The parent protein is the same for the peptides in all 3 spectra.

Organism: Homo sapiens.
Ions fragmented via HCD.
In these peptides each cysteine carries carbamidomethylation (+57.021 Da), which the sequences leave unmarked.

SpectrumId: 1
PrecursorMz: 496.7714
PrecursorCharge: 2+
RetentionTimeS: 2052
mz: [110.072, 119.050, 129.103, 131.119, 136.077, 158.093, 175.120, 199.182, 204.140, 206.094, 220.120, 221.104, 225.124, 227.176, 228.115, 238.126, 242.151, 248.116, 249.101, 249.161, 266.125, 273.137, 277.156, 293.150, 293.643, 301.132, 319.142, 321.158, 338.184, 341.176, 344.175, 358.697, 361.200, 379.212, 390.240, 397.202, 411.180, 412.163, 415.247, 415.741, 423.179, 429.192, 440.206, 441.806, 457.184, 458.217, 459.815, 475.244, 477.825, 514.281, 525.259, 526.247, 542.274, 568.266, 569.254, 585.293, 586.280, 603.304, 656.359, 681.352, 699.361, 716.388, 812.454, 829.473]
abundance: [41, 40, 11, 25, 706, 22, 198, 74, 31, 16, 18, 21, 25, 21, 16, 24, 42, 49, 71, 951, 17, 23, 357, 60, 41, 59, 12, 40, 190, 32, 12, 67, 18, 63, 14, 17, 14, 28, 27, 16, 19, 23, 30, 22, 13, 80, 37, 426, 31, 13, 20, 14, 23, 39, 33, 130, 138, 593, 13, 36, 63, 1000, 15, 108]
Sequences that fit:
1. YLIQHYR [0.99]
Annotated peaks: 110.072 (immonium H), 136.077 (immonium Y), 158.093 (y1-NH3), 175.120 (y1), 199.182 (int LI-CO), 227.176 (int LI), 242.151 (int IQ), 249.161 (a2), 266.125 (int QH), 273.137 (int HY-CO), 277.156 (b2), 293.643 (y4-NH3++), 301.132 (int HY), 321.158 (y2-NH3), 338.184 (y2), 358.697 (y5++), 379.212 (int IQH), 390.240 (b3), 429.192 (int QHY), 458.217 (y3-NH3), 475.244 (y3), 542.274 (int IQHY), 585.293 (y4-H2O), 586.280 (y4-NH3), 603.304 (y4), 699.361 (y5-NH3), 716.388 (y5), 812.454 (y6-NH3), 829.473 (y6)

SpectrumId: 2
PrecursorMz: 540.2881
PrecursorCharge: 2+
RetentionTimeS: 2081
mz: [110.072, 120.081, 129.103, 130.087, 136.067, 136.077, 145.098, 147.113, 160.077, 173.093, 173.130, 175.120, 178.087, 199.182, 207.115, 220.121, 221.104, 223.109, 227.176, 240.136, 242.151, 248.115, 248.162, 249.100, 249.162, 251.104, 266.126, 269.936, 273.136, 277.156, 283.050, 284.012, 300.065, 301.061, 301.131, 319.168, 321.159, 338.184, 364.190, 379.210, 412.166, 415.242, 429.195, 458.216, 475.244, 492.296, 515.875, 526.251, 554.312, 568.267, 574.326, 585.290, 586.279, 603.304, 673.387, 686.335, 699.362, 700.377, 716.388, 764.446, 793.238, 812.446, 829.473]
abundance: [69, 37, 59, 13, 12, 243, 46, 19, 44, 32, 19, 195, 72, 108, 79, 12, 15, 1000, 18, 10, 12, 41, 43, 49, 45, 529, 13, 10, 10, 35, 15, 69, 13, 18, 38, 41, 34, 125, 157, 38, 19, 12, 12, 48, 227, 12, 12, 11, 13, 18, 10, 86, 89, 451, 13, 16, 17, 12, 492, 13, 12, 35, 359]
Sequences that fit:
1. SYLIQHYR [0.99]
Annotated peaks: 110.072 (immonium H), 136.077 (immonium Y), 175.120 (y1), 199.182 (int LI-CO), 223.109 (a2), 227.176 (int LI), 242.151 (int IQ), 249.162 (int YL-CO), 251.104 (b2), 266.126 (int QH), 273.136 (int HY-CO), 277.156 (int YL), 301.131 (int HY), 321.159 (y2-NH3), 338.184 (y2), 364.190 (b3), 379.210 (int IQH), 415.242 (y6++), 458.216 (y3-NH3), 475.244 (y3), 492.296 (int LIQH), 585.290 (y4-H2O), 586.279 (y4-NH3), 603.304 (y4), 699.362 (y5-NH3), 716.388 (y5), 812.446 (y6-NH3), 829.473 (y6)

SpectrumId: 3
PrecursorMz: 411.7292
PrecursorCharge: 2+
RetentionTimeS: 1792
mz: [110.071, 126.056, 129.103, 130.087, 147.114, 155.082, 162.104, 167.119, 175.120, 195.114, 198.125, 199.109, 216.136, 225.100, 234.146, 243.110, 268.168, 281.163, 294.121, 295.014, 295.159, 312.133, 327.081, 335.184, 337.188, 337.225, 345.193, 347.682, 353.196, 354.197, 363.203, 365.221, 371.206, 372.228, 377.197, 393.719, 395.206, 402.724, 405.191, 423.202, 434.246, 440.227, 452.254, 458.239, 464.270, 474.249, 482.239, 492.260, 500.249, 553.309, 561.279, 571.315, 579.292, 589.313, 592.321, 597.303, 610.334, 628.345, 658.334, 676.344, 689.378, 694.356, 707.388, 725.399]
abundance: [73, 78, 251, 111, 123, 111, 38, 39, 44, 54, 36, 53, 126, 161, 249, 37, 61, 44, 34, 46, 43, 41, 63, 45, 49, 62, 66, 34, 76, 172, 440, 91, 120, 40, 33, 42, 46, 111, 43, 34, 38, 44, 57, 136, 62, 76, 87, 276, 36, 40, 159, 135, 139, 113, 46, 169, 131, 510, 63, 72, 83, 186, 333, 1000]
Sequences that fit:
1. PPGLSHSK [0.99]
Annotated peaks: 110.071 (immonium H), 129.103 (y1-H2O), 130.087 (y1-NH3), 147.114 (y1), 155.082 (int PG), 167.119 (a2), 195.114 (b2), 216.136 (y2-H2O), 225.100 (int SH), 234.146 (y2), 268.168 (int PGL), 294.121 (int SHS-H2O), 295.159 (b6++), 312.133 (int SHS), 337.225 (a4), 353.196 (y3-H2O), 354.197 (y7-H2O++), 363.203 (y7++), 365.221 (b4), 371.206 (y3), 395.206 (int GLSH), 402.724 (precursor-H2O++), 434.246 (b5-H2O), 440.227 (y4-H2O), 452.254 (b5), 458.239 (y4), 492.260 (int PGLSH), 553.309 (y5-H2O), 579.292 (int PGLSHS), 589.313 (b6), 610.334 (y6-H2O), 628.345 (y6), 658.334 (b7-H2O), 676.344 (b7), 707.388 (y7-H2O), 725.399 (y7)

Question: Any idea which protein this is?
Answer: Zinc finger imprinted 2 (ZIM2, Q9NZV7).

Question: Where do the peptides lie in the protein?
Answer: PPGLSHSK (441-448), SYLIQHYR (479-486), YLIQHYR (480-486).

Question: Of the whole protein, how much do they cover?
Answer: Coverage = 16/527 residues = 3%.